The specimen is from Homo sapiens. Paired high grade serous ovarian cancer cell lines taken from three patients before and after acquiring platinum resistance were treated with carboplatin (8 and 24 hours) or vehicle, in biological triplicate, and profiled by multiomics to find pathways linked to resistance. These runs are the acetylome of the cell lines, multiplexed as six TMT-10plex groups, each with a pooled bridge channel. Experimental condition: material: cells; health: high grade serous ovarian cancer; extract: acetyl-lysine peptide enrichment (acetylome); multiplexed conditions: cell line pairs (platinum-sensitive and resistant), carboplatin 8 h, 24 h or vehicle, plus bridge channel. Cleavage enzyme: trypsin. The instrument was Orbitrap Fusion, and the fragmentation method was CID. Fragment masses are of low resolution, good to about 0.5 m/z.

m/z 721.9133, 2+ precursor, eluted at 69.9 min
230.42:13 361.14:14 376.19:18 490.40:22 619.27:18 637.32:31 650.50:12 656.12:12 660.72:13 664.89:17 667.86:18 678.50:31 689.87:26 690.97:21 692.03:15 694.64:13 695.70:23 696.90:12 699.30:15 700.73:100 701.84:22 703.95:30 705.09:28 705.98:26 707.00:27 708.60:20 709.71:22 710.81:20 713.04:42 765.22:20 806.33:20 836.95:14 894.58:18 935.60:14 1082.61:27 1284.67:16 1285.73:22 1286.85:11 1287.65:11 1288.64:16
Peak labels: 376.19 [y1]; 490.40 [y2]; 637.32 [y3]; 765.22 [y4]; 935.60 [y5]; 1082.61 [y6]; 361.14 [b1]; 678.50 [b3]; 806.33 [b4]; 619.27 [y3-H2O]; 650.50 [a3]; 713.04 [precursor-H2O++]
Possible peptides:
1. [+229.1629]-MFK[+42.0106]QFNK[+229.1629], confident, 99%
Modifications: a TMT 6/10/11-plex tag on the N-terminus, acetylation on K3 and a TMT 6/10/11-plex tag on K7
Precursor mass error: -2.6 ppm
Share of listed intensity explained: 31%
Cleavages seen: 6 of 6
Taxon: Homo sapiens
Measured neutral mass: 1441.812 Da